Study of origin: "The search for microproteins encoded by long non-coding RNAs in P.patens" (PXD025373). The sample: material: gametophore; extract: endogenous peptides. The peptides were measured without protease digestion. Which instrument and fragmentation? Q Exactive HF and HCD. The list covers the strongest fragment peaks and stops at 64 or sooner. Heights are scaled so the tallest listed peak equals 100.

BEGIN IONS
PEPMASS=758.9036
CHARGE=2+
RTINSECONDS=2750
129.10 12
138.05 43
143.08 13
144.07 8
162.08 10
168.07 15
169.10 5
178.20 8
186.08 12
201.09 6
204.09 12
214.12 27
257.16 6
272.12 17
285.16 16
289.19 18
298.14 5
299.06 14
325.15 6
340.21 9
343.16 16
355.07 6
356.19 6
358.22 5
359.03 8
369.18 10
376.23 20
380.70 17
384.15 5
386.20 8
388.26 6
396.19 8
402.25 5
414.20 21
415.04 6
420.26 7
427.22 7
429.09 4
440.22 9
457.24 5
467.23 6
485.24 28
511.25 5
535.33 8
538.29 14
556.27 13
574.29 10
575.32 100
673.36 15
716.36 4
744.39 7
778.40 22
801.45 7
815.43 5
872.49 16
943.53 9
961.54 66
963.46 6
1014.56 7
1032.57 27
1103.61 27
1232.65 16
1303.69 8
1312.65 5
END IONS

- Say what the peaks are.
  289.19 = y3 +KAA; 388.26 = y4 +V; 535.33 = y5 +F; 961.54 = y9; 1032.57 = y10 +A; 1103.61 = y11 +A; 1232.65 = y12 +E; 1303.69 = y13 +A; 143.08 = b2 +AA; 214.12 = b3 +A; 285.16 = b4 +A; 414.20 = b5 +E; 485.24 = b6 +A; 556.27 = b7 +A; 943.53 = y9-H2O; 1014.56 = y10-H2O; 396.19 = b5-H2O; 467.23 = b6-H2O; 257.16 = a4; 386.20 = a5; 457.24 = a6; 272.12 = int(AAE); 343.16 = int(AAAE); 369.18 = int(EAAP); 427.22 = int(PTEV); 574.29 = int(PTEVF); 673.36 = int(PTEVFV)

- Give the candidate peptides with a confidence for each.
  AAAAEAAPTEVFVKAA [99%]